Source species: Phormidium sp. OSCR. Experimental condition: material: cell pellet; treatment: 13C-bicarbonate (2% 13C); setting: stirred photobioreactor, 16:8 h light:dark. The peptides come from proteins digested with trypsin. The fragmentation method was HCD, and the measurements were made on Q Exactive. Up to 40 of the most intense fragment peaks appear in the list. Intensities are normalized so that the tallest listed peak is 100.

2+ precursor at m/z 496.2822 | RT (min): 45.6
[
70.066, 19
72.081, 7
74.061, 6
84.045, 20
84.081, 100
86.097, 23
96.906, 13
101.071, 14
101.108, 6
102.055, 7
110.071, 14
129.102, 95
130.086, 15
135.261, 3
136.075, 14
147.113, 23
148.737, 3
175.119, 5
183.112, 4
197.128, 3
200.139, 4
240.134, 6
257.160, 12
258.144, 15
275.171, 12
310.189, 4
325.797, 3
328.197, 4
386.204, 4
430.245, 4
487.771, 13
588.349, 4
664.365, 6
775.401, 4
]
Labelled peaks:
immonium K-NH3	84.081
y1-H2O	129.102
immonium L/I	86.097
y1	147.113
immonium E-H2O	84.045
y2-NH3	258.144
y1-NH3	130.086
immonium Q	101.071
precursor-NH3 2+	487.771
y2	275.171
y2-H2O	257.160
immonium E	102.055
y5	664.365
a1	101.108
b5	588.349
b2	200.139
y3-H2O	386.204
b2-NH3	183.112
y6-NH3	775.401
b3	328.197
b3-H2O	310.189
Peptide call: KAQFLEQK (prob. 99%)
Chemical formula: C45H74N12O13
Monoisotopic mass: 990.5498 Da
Error: +0.0 ppm
Bonds covered: 5 of 7
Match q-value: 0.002
Order not shown by the fragments: K1-A2, F4-L5